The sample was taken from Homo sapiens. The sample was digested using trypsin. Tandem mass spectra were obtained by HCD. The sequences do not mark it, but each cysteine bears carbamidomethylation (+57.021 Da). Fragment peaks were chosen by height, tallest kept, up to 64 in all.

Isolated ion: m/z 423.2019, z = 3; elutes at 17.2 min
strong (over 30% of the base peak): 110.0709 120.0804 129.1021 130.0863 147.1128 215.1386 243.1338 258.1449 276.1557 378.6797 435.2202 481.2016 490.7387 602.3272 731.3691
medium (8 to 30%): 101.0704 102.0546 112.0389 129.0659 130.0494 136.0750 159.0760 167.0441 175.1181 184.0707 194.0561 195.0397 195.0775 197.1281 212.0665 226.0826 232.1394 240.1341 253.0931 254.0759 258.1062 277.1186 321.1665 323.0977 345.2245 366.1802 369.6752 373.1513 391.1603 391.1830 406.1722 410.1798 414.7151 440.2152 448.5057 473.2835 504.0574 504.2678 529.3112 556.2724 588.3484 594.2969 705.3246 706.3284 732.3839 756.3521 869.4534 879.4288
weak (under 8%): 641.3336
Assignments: 147.1128 y1, 276.1557 y2, 391.1830 y3, 504.2678 y4, 321.1665 y5 2+, 756.3521 y6, 378.6797 y6 2+, 435.2202 y7 2+, 556.2724 y9 2+, 129.1021 y1-H2O, 130.0863 y1-NH3, 258.1449 y2-H2O, 369.6752 y6-H2O 2+, 490.7387 y8-NH3 2+, 253.0931 b2-H2O, 254.0759 b2-NH3, 129.0659 a1, 366.1802 internal IDH, 481.2016 internal DHID, 101.0704 immonium Q, 102.0546 immonium E, 110.0709 immonium H
Candidate sequences:
1. (+42.01)-NNQIDHIDEK: 0.99
PTMs: acetylation on the N-terminus
Precursor error: -0.1 ppm
Intensity explained: 46%
Bond coverage: 8 of 9
Protein: Lumican (LUM, P51884)
Measured neutral mass: 1266.584 Da
Stretches of unproven order: N2-Q3